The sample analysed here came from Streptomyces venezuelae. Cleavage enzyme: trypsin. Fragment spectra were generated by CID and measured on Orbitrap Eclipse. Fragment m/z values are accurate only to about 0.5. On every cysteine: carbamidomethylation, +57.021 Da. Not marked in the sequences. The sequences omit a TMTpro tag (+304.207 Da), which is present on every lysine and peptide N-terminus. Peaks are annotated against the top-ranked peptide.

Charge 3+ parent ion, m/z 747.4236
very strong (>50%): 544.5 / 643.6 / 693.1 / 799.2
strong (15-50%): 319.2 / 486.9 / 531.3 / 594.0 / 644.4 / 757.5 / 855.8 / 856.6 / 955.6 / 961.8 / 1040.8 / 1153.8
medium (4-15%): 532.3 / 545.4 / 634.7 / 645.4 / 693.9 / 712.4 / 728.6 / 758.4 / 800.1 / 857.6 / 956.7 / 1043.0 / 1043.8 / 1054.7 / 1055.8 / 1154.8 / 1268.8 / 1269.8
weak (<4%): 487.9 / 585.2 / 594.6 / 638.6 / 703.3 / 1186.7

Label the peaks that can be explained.
y(3) +SGR 319.2
y(5) +PD 531.3
y(6) +L 644.4
y(7) +L 757.5
y(8) +V 856.6
y(9) +V 955.6
y(10) +V 1054.7
y(11) +V 1153.8
y(12) +D 1268.8
b(6)²⁺ 486.9
b(7)²⁺ +D 544.5
b(8) +V 1186.7
b(8)²⁺ 594.0
b(9)²⁺ +V 643.6
b(10)²⁺ +V 693.1
b(12)²⁺ +VL 799.2
b(13)²⁺ +L 855.8
b(15)²⁺ +PD 961.8
y(5) iso1 532.3
y(6) iso1 645.4
y(7) iso1 758.4
y(9) iso1 956.7
y(10) iso1 1055.8
y(11) iso1 1154.8
y(12) iso1 1269.8

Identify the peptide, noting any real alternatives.
1. RELGPDDVVVVLLPDSGR 99%

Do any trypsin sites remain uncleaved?
Cleavage did not occur after R1; the total is 1.